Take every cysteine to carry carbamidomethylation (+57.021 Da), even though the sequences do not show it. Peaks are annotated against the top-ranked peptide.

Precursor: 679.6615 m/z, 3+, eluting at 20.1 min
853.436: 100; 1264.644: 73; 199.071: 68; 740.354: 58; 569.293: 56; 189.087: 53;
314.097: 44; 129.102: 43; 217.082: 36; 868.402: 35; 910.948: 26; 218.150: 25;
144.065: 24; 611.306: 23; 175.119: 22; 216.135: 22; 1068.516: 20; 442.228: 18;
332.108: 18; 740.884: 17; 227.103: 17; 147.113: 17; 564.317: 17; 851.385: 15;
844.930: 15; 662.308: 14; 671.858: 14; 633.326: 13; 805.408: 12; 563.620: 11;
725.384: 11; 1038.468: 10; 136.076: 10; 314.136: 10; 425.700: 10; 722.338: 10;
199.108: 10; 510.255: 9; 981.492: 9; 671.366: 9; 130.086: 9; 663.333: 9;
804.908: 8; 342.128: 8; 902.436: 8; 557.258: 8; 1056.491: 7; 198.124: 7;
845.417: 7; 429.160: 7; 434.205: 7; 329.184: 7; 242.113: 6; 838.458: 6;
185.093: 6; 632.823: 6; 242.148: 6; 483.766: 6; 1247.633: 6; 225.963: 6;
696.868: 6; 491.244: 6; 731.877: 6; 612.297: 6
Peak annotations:
m/z 129.102: y1-H2O
m/z 130.086: y1-NH3
m/z 136.076: immonium Y
m/z 147.113: y1
m/z 189.087: a2
m/z 198.124: internal SK-H2O
m/z 199.071: b2-H2O
m/z 199.108: internal PE-CO
m/z 216.135: internal SK
m/z 217.082: b2
m/z 218.150: y2
m/z 227.103: internal PE
m/z 242.148: internal LQ
m/z 314.097: b3-H2O
m/z 314.136: internal TDP
m/z 329.184: y3-H2O
m/z 332.108: b3
m/z 342.128: internal DPE
m/z 425.700: y7-H2O 2+
m/z 429.160: b4
m/z 442.228: internal PESK
m/z 491.244: y8 2+
m/z 510.255: y4
m/z 569.293: y15 3+
m/z 611.306: y5
m/z 632.823: y11 2+
m/z 696.868: y12 2+
m/z 722.338: y6-H2O
m/z 731.877: y13-NH3 2+
m/z 740.354: y6
m/z 804.908: y14 2+
m/z 805.408: y14 2+ isotope
m/z 844.930: y15-NH3 2+
m/z 851.385: y7-NH3
m/z 853.436: y15 2+
m/z 868.402: y7
m/z 902.436: y16-NH3 2+
m/z 910.948: y16 2+
m/z 981.492: y8
m/z 1038.468: b10-H2O
m/z 1056.491: b10
m/z 1068.516: y9
m/z 1247.633: y11-NH3
m/z 1264.644: y11
Likeliest peptide: DTDPESKPVSLQETYEAK
Probability: 0.99
Modified residues: none; Elemental formula: C87H137N21O35; Mass error: +2.0 ppm; Explained intensity: 82%; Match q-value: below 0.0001; Precursor neutral mass: 2035.963 Da; Order taken from the database: D1-T2, E5-S6, P8-V9, Y15-E16

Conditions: The sample was taken from Scophthalmus maximus. Recorded for this sample: material: liver lipid droplets; time: 48 hours post-injection; treatment: PBS injection (control). The protease used was trypsin. Tandem mass spectra were obtained on Q Exactive HF by means of HCD fragmentation.